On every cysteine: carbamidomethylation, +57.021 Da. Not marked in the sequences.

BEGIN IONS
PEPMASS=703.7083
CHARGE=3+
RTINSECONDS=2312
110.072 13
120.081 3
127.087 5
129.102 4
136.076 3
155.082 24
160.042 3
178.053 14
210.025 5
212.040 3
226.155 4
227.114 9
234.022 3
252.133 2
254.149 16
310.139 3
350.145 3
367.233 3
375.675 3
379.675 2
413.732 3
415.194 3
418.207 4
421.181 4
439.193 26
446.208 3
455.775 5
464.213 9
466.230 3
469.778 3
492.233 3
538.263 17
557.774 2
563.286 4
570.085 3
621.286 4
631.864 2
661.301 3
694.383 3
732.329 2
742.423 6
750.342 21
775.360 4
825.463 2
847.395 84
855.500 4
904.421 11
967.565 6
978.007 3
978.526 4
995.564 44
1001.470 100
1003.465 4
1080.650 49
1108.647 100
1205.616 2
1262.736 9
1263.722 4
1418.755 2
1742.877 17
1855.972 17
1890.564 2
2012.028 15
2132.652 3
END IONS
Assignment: PGVLSSRQLGLPGPPDVPDHA
Conf.: confident, 99%
Other contenders: none
Theoretical neutral mass: 2108.1015 Da
Precursor mass error: +0.8 ppm
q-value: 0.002
Protein match: Inter-alpha-trypsin inhibitor heavy chain H4 (ITIH4, Q14624)
Position in protein: 662-682
Organism: Homo sapiens
Neutral mass: 2108.103 Da
Stretches of unproven order: P1-G2, S5-Q8, P15-D16, P18-D19, H20-A21
Peak annotations:
  1001.470 y10
  1108.647 b11
  847.395 y8
  1080.650 a11
  995.564 b10
  439.193 y4
  155.082 b2
  750.342 y7
  1855.972 y18
  1742.877 y17
  538.263 y5
  254.149 b3
  110.072 immonium H
  904.421 y9
  464.213 internal PGPPD
  227.114 y2
  1262.736 b13
  967.565 a10
  127.087 a2
  563.286 internal PGPPDV
  421.181 y4-H2O
  621.286 internal PPDVPD
  978.526 b10-NH3
  226.155 a3
  367.233 b4
  415.194 y8-H2O^2+
  350.145 internal PDH
  469.778 b9^2+
  310.139 internal PPD
  492.233 y10-H2O^2+
  375.675 y7^2+
  732.329 y7-H2O
  825.463 b8
  557.774 y11^2+
  631.864 b13^2+
  252.133 internal PGP

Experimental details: Species sampled: Homo sapiens. Conditions of this sample: material: serum. Measurement was carried out with no protease digestion. Which instrument? Q Exactive.